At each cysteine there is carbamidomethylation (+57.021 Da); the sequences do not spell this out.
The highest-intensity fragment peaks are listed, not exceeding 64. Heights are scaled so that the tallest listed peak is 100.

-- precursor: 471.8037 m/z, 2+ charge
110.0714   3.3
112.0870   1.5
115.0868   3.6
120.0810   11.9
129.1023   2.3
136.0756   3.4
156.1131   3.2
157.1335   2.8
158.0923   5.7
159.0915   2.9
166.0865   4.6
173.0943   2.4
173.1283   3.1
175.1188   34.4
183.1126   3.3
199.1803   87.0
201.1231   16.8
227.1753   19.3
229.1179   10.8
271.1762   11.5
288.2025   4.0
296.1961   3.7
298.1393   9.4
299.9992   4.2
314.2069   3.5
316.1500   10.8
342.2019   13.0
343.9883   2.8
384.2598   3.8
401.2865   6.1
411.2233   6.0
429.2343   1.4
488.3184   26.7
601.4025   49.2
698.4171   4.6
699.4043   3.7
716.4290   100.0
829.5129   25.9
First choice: LLDLSLLR
P(correct): 99%
Mods: none
Chemical formula: C43H79N11O12
Theoretical neutral mass: 941.5910 Da
Precursor error: +2.0 ppm
Explained intensity: 89%
Bonds covered: 7 of 7
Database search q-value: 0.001
Protein: ATP phosphoribosyltransferase regulatory subunit (hisZ, Q55267)
Location: 262-269
Organism: Synechococcus elongatus
Peptide ends: one end was not made by the enzyme
Order taken from the database: none
Labelled peaks:
112.09 → immonium R-NH3
158.09 → y1-NH3
173.13 → internal LS-CO
175.12 → y1
183.11 → internal LS-H2O
199.18 → a2
201.12 → internal LS
227.18 → b2
229.12 → internal LD
271.18 → y2-NH3
288.20 → y2
298.14 → internal DLS-H2O
314.21 → a3
316.15 → internal DLS
342.20 → b3
384.26 → y3-NH3
401.29 → y3
429.23 → internal LDLS
488.32 → y4
601.40 → y5
698.42 → y6-H2O
699.40 → y6-NH3
716.43 → y6
829.51 → y7

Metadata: Species of origin: Synechococcus elongatus PCC 7942 = FACHB-805. Recorded for this sample: strain: PCC 7942; material: isolated thylakoid membranes; genotype: wild type; medium: BG11; treatment: growth light (40 µmol photons m-2 s-1); time: 14 days. Cleavage enzyme: trypsin. The spectra were recorded on Q Exactive.